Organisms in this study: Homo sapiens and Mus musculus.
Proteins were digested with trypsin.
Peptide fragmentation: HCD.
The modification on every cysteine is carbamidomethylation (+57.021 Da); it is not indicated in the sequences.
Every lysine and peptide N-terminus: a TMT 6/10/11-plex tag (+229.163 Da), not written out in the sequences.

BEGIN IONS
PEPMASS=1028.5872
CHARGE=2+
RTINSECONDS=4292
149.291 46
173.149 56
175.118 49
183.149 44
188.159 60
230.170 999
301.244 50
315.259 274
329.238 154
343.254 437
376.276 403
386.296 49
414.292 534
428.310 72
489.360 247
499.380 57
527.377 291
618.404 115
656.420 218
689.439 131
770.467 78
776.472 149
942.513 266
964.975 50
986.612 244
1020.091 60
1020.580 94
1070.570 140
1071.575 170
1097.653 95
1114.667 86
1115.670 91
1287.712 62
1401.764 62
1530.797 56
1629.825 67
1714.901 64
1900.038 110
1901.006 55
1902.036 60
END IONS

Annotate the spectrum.
y1 +K 376.276, y2 +L 489.360, y3 +E 618.404, y4 +A 689.439, y5 +S 776.472, y7 +PL 986.612, y8 +Q 1114.667, b1 +I 343.254, b2 +A 414.292, b3 +I 527.377, b4 +E 656.420, b5 +N 770.467, b7 +GD 942.513, b8 +Q 1070.570, a1 315.259, a2 386.296, a3 499.380, tag ion 230.170, b8 iso1 1071.575, y8 iso1 1115.670

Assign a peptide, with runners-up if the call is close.
IAIENGDQPLSAELK
Confidence: 99%
Could also be: none

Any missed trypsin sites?
Missed sites: 0.

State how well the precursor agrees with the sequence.
The calculated m/z is 1028.5882, so the error is -0.9 ppm.

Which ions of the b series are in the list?
b1, b2, b3, b4, b5, b7 and b8.